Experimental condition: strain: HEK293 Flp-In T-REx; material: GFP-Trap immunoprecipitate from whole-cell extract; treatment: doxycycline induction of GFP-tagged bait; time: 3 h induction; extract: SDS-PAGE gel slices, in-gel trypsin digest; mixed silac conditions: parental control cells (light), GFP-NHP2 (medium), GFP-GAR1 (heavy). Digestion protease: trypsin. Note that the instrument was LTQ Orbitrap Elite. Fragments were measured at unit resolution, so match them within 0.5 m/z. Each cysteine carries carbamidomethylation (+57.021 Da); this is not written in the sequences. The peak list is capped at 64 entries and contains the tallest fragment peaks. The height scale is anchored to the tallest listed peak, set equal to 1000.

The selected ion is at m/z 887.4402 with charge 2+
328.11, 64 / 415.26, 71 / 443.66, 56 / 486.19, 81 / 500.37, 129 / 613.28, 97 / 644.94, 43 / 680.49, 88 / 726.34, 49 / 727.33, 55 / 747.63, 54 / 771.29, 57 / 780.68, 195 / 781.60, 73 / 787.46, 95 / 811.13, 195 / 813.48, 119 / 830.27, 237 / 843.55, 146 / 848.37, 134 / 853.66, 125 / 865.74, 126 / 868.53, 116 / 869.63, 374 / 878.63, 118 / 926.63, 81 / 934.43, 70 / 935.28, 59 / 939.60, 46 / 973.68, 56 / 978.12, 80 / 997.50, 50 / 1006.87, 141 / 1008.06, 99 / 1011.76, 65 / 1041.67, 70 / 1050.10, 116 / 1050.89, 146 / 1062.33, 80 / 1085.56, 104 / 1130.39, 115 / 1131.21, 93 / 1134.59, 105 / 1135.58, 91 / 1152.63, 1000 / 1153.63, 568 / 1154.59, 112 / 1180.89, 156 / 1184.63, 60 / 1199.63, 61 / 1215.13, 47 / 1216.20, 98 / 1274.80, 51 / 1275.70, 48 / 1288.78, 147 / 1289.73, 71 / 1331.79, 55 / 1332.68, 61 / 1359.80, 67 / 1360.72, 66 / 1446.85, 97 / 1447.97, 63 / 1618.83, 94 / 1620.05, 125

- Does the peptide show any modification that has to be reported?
  Modified: yes (a heavy SILAC label on K6).

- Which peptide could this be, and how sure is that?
  DVAEAK[Label:13C(6)15N(2)]PELSLLGDGDH (confidence 99%)

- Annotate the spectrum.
  328.11,y3
415.26,b4
486.19,b5
500.37,y5
613.28,y6
644.94,y12(2+)
680.49,y13(2+)
726.34,y7
780.68,y15(2+)
813.48,y8
830.27,y16(2+)
848.37,b8
878.63,precursor-18(2+)
926.63,y9
1134.59,y11-18
1135.58,y11-18 iso1
1152.63,y11
1153.63,y11 iso1
1274.80,b12
1275.70,b12 iso1
1288.78,y12
1289.73,y12 iso1
1331.79,b13
1359.80,y13
1360.72,y13 iso1
1446.85,b14
1447.97,b14 iso1
1618.83,b16

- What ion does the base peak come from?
  For m/z 1152.63, the assignment is y11: the last 11 residues (PELSLLGDGDH), charge 1+.

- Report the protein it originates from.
  Isoamyl acetate-hydrolyzing esterase 1 homolog (IAH1, Q2TAA2), residues 232 to 248.

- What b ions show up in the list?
  b4, b5, b8, b12, b13, b14 and b16.